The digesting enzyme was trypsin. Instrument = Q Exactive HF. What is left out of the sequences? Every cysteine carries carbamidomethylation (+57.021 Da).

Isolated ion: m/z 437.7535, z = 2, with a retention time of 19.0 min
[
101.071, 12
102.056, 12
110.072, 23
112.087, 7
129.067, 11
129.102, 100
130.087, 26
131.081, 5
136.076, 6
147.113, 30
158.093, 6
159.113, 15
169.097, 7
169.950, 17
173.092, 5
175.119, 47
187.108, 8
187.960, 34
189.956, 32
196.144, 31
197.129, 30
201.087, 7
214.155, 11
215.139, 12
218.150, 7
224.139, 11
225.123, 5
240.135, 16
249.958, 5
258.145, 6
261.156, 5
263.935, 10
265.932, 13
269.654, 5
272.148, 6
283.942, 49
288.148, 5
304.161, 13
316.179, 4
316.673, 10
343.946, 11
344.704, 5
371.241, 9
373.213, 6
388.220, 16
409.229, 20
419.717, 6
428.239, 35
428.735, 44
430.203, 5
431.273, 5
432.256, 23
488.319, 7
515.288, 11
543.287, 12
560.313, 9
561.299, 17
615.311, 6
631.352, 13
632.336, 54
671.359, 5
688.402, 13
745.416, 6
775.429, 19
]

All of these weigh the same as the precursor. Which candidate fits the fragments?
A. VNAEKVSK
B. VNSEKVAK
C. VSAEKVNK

C. Tally of matched b and y ions: 3 for A, 4 for B and 10 for C.

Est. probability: 99%
Assignments:
y1-H2O 129.102
y1 147.113
y1-NH3 130.087
y7 775.429
y7²⁺ 388.220
b3-H2O 240.135
a2 159.113
y6 688.402
imm(E) 102.056
b5 515.288
b2 187.108
y4 488.319
b2-H2O 169.097
b3 258.145
y2 261.156
y6²⁺ 344.704